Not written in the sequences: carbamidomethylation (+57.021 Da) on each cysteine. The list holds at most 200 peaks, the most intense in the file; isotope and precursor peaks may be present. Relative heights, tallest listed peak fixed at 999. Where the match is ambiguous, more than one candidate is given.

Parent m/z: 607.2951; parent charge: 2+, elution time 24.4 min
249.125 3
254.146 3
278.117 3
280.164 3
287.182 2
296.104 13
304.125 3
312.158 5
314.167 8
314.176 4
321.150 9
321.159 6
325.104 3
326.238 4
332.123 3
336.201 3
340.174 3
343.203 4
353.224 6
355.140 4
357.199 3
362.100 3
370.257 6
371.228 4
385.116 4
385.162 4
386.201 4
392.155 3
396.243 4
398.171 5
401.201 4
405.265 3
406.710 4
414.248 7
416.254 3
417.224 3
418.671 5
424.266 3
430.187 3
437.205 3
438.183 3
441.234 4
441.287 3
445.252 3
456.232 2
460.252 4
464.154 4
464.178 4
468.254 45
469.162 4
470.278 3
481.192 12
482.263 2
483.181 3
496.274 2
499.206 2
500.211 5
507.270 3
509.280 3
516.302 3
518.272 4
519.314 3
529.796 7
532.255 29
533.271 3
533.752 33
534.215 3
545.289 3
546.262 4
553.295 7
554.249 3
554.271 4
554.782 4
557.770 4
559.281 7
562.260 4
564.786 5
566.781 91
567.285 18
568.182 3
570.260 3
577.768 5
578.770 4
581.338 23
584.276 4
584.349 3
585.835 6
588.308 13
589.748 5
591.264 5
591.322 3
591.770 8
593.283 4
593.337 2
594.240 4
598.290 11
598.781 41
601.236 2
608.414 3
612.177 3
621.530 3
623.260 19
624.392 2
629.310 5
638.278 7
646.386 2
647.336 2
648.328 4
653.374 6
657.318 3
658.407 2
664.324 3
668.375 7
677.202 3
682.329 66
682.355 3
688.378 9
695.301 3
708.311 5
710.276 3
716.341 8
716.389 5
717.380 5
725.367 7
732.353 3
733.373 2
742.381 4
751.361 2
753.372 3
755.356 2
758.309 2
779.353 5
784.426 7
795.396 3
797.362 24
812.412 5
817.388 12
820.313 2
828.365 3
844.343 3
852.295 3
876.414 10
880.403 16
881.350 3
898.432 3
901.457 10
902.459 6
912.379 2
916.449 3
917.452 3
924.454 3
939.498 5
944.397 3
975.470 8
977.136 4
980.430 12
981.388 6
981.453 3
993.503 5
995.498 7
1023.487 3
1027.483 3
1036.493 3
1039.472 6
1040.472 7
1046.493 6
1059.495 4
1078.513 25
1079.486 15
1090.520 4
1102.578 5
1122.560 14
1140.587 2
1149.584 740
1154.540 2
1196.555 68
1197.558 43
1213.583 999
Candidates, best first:
- RLM(+15.99)DLACYR: 0.90
Modified residues: oxidation on M3 | Calculated mass: 1212.5743 Da | Mass error: +1.1 ppm | Explained intensity: 45% | Bond coverage: 6 of 8 | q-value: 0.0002 | From protein: Small ribosomal subunit protein uS13 (rpsM, B8H4F6)
Annotated peaks: 682.329 (y5) | 797.362 (y6) | 944.397 (y7) | 417.224 (b3) | 532.255 (b4) | 716.389 (b6) | 876.414 (b7) | 1039.472 (b8) | 321.159 (y2-NH3) | 481.192 (y3-NH3) | 779.353 (y6-H2O) | 880.403 (y7-CH4SO) | 1040.472 (y8-NH3) | 468.254 (b4-CH4SO) | 581.338 (b5-CH4SO) | 314.167 (b5-H2O^2+) | 812.412 (b7-CH4SO) | 430.187 (b7-NH3^2+) | 975.470 (b8-CH4SO) | 688.378 (a6) | 598.290 (precursor-H2O^2+) | 598.781 (precursor-NH3^2+) | 1213.583 (precursor)

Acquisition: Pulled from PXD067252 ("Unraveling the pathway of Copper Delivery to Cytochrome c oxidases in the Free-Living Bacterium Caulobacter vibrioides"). This one is from Caulobacter vibrioides NA1000. The sample: strain: NA1000; material: whole cells. The protein sample was treated with trypsin for digestion. Measured on timsTOF Pro.